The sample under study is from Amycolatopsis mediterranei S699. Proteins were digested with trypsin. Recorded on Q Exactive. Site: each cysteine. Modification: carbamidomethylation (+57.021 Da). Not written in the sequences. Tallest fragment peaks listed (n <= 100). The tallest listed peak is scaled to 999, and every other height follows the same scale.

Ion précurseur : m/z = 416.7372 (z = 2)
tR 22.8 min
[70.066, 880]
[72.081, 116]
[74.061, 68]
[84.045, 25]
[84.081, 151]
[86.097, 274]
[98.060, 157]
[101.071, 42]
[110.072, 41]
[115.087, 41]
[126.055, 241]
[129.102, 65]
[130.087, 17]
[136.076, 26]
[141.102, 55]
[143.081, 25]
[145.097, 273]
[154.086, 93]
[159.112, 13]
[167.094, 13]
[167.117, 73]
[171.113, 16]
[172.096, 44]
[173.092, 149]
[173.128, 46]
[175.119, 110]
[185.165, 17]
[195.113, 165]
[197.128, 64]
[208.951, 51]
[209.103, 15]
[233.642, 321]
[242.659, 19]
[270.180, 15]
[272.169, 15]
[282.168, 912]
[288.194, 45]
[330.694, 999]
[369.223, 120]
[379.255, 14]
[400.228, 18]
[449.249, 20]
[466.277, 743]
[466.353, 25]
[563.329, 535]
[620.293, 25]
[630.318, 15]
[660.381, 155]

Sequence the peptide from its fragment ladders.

The precursor has m/z 416.7372 and charge 2+, which gives a neutral mass of 831.460 Da.

From the C-terminus, the y series, with water plus one proton (19.018) as its origin:
y1 175.119: +156.101 = R
y2 272.169: +97.050 = P
y3 369.223: +97.054 = P
y4 466.277: +97.054 = P
y5 563.329: +97.052 = P
y6 660.381: +97.052 = P
How far from the last y ion to MH+? 172.09 = tentatively A + T, order unknown

Sequence with mass gaps: {172.09}PPPPPR.

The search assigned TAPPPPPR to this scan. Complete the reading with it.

Gap 172.09 -> TA (172.085)
Total: 831.460 Da calculated, 831.460 Da from the precursor.

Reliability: almost certain, 99%
Identified fragments: 70.066 Imm-P | 74.061 a1 | 145.097 a2 | 167.117 int PP-CO | 173.092 b2 | 175.119 y1 | 195.113 int PP | 233.642 y4++ | 272.169 y2 | 282.168 y5++ | 330.694 y6++ | 369.223 y3 | 449.249 y4-NH3 | 466.277 y4 | 563.329 y5 | 660.381 y6